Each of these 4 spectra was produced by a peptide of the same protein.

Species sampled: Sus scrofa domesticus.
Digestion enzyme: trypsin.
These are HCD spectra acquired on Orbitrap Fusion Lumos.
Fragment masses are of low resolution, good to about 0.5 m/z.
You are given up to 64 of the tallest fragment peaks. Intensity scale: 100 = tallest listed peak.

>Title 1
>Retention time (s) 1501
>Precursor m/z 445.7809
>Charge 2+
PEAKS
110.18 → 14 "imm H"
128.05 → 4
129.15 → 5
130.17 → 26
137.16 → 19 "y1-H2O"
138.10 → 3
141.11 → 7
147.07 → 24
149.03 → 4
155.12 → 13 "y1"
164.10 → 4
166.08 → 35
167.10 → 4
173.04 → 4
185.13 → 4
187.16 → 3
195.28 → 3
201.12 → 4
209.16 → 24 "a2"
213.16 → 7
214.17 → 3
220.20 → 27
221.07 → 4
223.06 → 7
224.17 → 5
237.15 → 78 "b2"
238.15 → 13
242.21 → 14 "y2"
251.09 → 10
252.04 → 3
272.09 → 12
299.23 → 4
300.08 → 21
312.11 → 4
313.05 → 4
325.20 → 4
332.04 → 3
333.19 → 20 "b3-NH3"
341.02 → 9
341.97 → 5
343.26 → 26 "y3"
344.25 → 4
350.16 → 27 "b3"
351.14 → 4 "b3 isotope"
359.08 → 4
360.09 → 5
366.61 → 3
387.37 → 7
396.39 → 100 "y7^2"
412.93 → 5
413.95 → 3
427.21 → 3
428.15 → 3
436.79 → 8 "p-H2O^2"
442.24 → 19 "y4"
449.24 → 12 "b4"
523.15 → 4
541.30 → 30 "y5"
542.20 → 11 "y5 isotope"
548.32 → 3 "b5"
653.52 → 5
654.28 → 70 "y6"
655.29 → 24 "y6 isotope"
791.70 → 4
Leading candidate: VHIVVTSK(+8)
Estimated probability: 0.99
Next best: nothing close

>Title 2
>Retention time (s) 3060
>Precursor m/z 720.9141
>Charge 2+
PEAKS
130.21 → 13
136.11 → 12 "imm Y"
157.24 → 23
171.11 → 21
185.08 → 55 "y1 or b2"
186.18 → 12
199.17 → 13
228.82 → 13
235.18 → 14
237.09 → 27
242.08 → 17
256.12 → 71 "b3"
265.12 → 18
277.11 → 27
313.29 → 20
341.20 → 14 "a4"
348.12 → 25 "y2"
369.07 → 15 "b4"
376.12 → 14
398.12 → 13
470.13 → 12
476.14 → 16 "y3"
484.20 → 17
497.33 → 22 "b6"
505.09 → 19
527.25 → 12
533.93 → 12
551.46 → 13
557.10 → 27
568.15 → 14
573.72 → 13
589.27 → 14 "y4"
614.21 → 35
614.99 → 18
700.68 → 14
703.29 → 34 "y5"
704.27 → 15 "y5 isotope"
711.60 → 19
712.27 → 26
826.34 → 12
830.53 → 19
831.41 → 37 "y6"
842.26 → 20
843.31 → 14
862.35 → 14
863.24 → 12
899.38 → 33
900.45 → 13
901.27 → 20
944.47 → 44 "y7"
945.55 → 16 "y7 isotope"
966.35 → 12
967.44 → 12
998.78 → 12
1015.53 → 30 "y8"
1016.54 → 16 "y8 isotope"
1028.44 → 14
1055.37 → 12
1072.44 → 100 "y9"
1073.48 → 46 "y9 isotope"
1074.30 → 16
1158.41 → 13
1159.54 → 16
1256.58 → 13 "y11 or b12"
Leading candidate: ALALGALQNIQYR(+10)
Estimated probability: 0.99
Next best: nothing close

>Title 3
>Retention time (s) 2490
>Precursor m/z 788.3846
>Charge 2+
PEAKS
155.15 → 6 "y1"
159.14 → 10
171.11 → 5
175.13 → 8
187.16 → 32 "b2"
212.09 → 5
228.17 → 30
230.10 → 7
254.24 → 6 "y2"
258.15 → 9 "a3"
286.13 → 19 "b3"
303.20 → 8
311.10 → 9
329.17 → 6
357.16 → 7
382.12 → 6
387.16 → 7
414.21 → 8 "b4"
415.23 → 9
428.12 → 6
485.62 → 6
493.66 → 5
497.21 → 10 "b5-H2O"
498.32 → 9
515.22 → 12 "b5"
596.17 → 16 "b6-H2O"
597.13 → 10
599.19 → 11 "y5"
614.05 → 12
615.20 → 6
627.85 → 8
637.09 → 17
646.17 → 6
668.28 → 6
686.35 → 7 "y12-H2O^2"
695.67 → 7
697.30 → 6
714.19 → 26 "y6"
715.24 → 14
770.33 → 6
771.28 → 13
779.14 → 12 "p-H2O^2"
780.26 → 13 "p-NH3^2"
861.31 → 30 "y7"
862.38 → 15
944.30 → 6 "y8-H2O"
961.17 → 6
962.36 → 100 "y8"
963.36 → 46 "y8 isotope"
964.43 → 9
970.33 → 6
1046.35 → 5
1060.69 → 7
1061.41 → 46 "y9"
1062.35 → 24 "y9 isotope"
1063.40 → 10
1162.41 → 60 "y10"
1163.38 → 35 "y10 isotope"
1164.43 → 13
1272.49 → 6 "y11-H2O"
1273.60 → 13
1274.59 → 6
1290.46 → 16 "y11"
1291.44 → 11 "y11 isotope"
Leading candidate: GEVQTVTFDTDEVK(+8)
Estimated probability: 0.99
Next best: nothing close

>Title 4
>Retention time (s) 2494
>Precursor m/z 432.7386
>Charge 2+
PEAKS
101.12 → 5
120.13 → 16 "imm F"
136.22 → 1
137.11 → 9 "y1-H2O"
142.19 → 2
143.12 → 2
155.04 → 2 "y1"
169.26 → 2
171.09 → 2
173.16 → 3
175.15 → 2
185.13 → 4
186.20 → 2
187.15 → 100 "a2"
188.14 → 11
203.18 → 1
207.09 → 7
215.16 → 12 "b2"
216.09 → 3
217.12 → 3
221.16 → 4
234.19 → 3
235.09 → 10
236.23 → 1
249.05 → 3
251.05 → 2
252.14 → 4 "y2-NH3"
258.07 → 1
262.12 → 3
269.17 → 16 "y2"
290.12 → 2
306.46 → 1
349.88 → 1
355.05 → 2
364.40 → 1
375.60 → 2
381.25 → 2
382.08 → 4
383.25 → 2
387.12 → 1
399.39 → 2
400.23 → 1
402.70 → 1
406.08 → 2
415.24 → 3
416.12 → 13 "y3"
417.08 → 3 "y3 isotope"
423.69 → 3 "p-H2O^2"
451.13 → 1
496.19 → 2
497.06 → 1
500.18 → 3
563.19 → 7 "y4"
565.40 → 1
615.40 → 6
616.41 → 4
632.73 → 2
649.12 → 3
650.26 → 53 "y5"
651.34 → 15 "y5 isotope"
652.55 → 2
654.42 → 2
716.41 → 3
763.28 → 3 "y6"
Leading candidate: TLSFFNK(+8)
Estimated probability: 0.99
Next best: nothing close

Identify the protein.
Collagen alpha-1(XII) chain (COL12A1, A0A4X1UX90).